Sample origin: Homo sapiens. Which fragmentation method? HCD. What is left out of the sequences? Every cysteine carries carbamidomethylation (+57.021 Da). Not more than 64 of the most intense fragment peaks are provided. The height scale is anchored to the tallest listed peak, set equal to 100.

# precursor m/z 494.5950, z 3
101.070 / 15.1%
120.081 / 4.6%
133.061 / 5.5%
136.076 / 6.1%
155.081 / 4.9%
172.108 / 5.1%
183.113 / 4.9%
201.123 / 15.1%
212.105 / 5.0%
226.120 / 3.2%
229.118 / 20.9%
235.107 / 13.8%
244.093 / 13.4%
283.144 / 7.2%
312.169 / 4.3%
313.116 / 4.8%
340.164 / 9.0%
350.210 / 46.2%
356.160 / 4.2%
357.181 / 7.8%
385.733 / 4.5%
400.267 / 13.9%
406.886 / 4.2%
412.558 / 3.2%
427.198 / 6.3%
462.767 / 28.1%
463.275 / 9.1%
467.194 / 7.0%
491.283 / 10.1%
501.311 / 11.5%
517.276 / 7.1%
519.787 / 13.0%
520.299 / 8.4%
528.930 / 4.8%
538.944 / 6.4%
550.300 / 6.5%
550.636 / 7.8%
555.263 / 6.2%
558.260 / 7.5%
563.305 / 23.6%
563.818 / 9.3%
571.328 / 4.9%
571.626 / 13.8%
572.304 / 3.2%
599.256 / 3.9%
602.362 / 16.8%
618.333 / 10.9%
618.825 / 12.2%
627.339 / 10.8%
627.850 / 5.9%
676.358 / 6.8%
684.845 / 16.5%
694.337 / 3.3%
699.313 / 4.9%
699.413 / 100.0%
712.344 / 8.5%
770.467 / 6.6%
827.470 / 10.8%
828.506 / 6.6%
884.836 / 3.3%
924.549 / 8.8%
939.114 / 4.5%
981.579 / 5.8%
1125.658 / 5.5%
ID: LDQSGGPGAPTTPRK (confidence 0.99)
Modified residues: none
Theoretical neutral mass: 1480.7634 Da
Precursor mass error: -0.2 ppm
Matched intensity: 63%
Backbone bonds with an ion: 12 of 14
Protein match: Dysferlin (DYSF, O75923)
Measured neutral mass: 1480.763 Da
Fragment annotation: imm. Q = 101.07; int GP = 155.08; a2 = 201.12; int GGP = 212.11; int PGA = 226.12; b2 = 229.12; int DQ = 244.09; y6++ = 350.21; b3 = 357.18; y7++ = 385.73; y3 = 400.27; y9++ = 462.77; y10++ = 491.28; y4 = 501.31; y11++ = 519.79; b6 = 558.26; y12++ = 563.31; y5 = 602.36; y13-H2O++ = 618.33; y13-NH3++ = 618.83; y13++ = 627.34; y14++ = 684.85; y6 = 699.41; y8 = 827.47